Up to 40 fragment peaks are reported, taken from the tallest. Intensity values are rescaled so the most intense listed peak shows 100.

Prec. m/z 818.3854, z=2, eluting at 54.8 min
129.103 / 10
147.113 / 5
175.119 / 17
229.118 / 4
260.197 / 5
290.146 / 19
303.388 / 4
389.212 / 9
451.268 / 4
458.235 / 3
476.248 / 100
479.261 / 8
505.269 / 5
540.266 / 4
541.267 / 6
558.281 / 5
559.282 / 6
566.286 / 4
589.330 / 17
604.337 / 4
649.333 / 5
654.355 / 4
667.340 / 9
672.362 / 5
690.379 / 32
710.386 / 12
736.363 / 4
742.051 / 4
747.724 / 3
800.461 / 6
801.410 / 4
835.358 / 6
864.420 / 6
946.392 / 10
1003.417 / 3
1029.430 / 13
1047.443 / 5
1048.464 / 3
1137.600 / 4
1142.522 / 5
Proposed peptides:
1) VELHSTC[Trioxidation]QTISVDR (prob. 90%)
PTMs: trioxidation on C7 | Molecular formula: C65H110N20O27S | Matched intensity: 70% | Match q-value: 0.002 | Protein match: Transcription elongation factor SPT5 (SUPT5H, O00267) | Protein positions: 734-747 | Taxon: Homo sapiens | Measured neutral mass: 1634.756 Da
Interpreted peaks:
- y1, 175.119
- b2, 229.118
- y2, 290.146
- y3, 389.212
- a4, 451.268
- y4-H2O, 458.235
- y4, 476.248
- b4, 479.261
- y5, 589.330
- b6-H2O, 649.333
- b6, 667.340
- y6-H2O, 672.362
- y6, 690.379
- y7-NH3, 801.410
- b8, 946.392
- b9-H2O, 1029.430
- b9, 1047.443
- b10-H2O, 1142.522

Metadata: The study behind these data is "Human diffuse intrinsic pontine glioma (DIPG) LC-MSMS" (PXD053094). Sample species: Homo sapiens. Sample conditions: material: anti-Flag immunoprecipitate from whole-cell lysate; extract: Flag affinity pull-down, SDS-PAGE gel bands. The digest was prepared with trypsin. Instrument and fragmentation method: Q Exactive HF, HCD.